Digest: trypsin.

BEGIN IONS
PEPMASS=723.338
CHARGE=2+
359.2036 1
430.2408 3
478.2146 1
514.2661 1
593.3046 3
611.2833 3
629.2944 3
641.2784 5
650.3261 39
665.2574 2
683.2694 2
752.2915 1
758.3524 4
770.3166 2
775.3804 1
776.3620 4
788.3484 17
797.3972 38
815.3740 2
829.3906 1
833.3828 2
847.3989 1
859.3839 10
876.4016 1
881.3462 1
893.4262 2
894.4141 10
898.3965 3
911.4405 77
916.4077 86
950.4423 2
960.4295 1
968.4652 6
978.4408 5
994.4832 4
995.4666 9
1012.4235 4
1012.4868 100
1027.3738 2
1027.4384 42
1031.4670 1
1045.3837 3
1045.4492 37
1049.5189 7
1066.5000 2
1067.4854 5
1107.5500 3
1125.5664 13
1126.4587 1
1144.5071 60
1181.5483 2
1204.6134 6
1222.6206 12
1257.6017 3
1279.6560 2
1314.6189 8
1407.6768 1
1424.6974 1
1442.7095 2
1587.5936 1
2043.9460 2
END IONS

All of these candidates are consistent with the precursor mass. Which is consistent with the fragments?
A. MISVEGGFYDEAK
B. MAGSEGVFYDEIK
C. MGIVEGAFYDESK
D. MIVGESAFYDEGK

C.

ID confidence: 99%
Explained peaks:
916.41  y8
1144.51  y10
1027.44  y9-H2O
1045.45  y9
788.35  y6
859.38  y7
1314.62  y12
968.47  b9
641.28  y5
1257.60  y11
898.40  y8-H2O
950.44  b9-H2O
478.21  y4